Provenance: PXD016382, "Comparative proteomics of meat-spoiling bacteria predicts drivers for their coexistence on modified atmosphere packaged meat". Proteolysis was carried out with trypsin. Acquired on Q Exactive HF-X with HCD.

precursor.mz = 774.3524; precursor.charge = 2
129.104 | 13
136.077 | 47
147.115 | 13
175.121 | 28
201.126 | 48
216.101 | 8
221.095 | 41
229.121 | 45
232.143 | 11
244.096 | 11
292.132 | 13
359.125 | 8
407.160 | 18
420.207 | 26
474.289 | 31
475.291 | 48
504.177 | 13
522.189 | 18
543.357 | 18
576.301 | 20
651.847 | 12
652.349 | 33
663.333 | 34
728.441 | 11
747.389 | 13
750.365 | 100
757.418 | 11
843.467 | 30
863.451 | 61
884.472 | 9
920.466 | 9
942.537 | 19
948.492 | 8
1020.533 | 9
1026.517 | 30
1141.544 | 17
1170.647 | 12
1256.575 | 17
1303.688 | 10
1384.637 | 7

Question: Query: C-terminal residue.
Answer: Residue: arginine (R).

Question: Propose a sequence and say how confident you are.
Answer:
1. YGADDYLSSGVGMGR (prob. 99%)

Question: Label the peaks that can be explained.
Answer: 136.077 [imm. Y], 175.121 [y1], 201.126 [internal LS], 221.095 [b2], 232.143 [y2], 244.096 [internal GAD], 292.132 [b3], 359.125 [internal GADD], 407.160 [b4], 420.207 [y4], 504.177 [b5-H2O], 522.189 [b5], 576.301 [y6], 663.333 [y7], 750.365 [y8], 863.451 [y9], 1026.517 [y10], 1141.544 [y11], 1256.575 [y12], 1384.637 [y14]

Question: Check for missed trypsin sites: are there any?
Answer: It has none.

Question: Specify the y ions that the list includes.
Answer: y1, y2, y4, y6, y7, y8, y9, y10, y11, y12 and y14.

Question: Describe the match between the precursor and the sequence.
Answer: The mass error is +11.6 ppm, as the calculated m/z is 774.3434.